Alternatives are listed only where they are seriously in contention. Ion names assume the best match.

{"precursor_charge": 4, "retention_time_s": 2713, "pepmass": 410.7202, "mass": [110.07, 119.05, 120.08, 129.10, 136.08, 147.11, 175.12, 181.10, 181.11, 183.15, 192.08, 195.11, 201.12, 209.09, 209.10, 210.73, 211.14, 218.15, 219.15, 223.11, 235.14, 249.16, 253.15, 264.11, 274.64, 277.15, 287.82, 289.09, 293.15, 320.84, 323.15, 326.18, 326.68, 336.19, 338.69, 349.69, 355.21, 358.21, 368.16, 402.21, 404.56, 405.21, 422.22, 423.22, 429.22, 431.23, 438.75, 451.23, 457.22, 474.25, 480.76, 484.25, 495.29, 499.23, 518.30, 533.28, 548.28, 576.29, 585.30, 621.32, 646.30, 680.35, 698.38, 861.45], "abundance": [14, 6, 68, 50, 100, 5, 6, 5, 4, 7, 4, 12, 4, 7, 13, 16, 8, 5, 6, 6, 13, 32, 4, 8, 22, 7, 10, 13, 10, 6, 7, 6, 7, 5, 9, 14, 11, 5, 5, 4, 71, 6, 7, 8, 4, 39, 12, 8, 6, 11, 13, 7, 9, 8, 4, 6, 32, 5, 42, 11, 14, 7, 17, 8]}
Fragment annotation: 147.11: y1 +K | 218.15: y2 +A | 355.21: y3 +H | 484.25: y4 +E | 585.30: y5 +T | 293.15: y5^2+ | 698.38: y6 +L | 349.69: y6^2+ | 861.45: y7 +Y | 431.23: y7^2+ | 287.82: y7^3+ | 480.76: y8^2+ +V | 320.84: y8^3+ | 323.15: b3 +NAH | 533.28: b5 +PL | 680.35: b6 +F | 129.10: y1-18 | 201.12: y2-17 | 422.22: y7-18^2+ | 181.11: internal AH-28 | 183.15: internal PL-28 | 209.10: internal AH | 211.14: internal PL | 249.16: internal YL-28 | 277.15: internal YL | 358.21: internal PLF | 368.16: internal TEH | 110.07: imm(H) | 120.08: imm(F) | 136.08: imm(Y)
Candidates, best first: {"NAHPLFVYLTEHAK": 0.99}
Molecular formula: C77H114N20O20
Calculated monoisotopic mass: 1638.8518 Da
Precursor mass error: -0.1 ppm
Bond coverage: 10 of 13
From protein: Glutathione peroxidase homolog BsaA (bsaA, P52035)
Position in protein: 101-114
Taxon: Bacillus subtilis

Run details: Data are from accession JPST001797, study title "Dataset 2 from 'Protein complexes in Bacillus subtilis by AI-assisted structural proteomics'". The biological material was derived from Bacillus subtilis subsp. subtilis str. 168. Sample conditions: strain: 168; material: cell debris (insoluble fraction); treatment: in-cell crosslinking with DSSO; fraction: SCX 14. enzyme=trypsin. Instrument | Q Exactive HF.